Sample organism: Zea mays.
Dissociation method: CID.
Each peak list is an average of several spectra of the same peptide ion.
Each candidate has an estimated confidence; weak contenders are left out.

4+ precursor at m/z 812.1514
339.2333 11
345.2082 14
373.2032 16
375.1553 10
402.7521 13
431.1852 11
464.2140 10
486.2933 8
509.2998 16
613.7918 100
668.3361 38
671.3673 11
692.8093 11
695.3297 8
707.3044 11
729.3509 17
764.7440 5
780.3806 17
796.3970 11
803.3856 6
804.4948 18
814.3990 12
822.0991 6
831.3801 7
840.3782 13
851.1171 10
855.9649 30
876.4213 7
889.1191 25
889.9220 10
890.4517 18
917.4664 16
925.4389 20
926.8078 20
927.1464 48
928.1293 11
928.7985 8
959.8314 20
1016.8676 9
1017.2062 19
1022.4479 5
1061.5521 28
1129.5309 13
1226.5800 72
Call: YGATAFDVMYHGVPLGVAAVPGFEQPAHSTR
Posterior probability: 90%
Monoisotopic mass: 3244.5764 Da
Explained intensity: 47%
Residues the ladder does not order: Y1-A5, F6-V13, P14-G16, A18-V20, G22-F23, P26-R31
Peak labels: 375.16 b4-H2O; 431.19 int. PGFE; 464.21 b5; 509.30 int. PLGVAA; 613.79 y11^2; 668.34 y6; 796.40 y7; 803.39 y16-H2O^2; 831.38 b16-H2O^2; 840.38 b16^2; 889.92 b17^2; 917.47 y18^2; 925.44 y8; 928.13 y26^3; 1129.53 y10; 1226.58 y11